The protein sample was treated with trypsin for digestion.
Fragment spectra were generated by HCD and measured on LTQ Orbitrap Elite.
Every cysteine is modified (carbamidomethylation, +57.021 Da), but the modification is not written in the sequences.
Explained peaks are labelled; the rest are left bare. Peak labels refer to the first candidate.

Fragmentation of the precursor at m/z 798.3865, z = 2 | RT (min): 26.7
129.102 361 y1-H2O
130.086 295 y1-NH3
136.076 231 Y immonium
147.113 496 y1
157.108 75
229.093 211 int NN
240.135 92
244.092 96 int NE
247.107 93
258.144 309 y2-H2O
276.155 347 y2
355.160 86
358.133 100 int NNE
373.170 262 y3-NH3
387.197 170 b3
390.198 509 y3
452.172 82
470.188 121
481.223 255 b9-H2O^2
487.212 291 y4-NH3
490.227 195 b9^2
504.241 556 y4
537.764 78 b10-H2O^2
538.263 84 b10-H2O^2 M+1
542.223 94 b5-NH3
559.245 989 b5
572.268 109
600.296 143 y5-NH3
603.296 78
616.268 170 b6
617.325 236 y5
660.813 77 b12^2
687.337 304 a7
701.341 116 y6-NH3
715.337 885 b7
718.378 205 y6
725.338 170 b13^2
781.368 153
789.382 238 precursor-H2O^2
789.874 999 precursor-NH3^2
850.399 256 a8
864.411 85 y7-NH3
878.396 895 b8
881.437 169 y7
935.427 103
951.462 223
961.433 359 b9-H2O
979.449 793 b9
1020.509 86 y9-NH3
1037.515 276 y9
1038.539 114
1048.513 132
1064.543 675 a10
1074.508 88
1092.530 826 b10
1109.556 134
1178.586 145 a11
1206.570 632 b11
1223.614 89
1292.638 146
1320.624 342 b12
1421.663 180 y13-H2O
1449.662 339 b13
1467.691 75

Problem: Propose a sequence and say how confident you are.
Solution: RTEGDGVYTLNNEK
Chance of being right: 99%